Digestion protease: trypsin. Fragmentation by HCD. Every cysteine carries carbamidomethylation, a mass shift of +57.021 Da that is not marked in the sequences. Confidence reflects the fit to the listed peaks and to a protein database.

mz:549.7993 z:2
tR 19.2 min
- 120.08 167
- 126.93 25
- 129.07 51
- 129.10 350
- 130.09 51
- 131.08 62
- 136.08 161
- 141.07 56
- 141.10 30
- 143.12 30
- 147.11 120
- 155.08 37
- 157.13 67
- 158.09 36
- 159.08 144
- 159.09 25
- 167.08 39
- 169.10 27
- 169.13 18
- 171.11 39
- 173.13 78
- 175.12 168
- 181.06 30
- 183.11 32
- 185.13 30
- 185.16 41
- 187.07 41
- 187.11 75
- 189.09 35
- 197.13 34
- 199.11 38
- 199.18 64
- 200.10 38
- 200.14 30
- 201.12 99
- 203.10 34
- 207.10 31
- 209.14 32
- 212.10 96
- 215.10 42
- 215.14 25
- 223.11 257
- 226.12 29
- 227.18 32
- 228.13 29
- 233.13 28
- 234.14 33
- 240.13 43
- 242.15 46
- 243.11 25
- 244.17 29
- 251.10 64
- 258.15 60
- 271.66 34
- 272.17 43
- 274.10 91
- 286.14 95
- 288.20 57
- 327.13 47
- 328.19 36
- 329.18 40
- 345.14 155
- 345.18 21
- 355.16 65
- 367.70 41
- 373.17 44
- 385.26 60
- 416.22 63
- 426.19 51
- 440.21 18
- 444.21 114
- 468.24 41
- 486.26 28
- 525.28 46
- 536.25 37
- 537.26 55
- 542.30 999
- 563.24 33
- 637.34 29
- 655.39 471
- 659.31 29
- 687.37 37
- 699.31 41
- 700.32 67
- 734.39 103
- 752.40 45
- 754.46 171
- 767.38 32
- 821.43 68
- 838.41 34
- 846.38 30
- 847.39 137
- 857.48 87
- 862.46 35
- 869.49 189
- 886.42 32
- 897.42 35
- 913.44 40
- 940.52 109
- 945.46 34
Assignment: ASADVLPAAQR, high
Modified residues: none
Precursor mass error: +1.0 ppm
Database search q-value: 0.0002
Order not fixed by the main ion series: A1-S2, P7-Q10
Labelled peaks:
| m/z | ion |
|---|---|
| 175.12 | y1 |
| 542.30 | y5 |
| 271.66 | y5 2+ |
| 655.39 | y6 |
| 754.46 | y7 |
| 869.49 | y8 |
| 940.52 | y9 |
| 159.08 | b2 |
| 345.14 | b4 |
| 444.21 | b5 |
| 158.09 | y1-NH3 |
| 525.28 | y5-NH3 |
| 141.07 | b2-H2O |
| 212.10 | b3-H2O |
| 327.13 | b4-H2O |
| 426.19 | b5-H2O |
| 131.08 | a2 |
| 416.22 | a5 |
| 240.13 | internal-PAA |
| 274.10 | internal-SAD |
| 286.14 | internal-ADV |
| 373.17 | internal-SADV |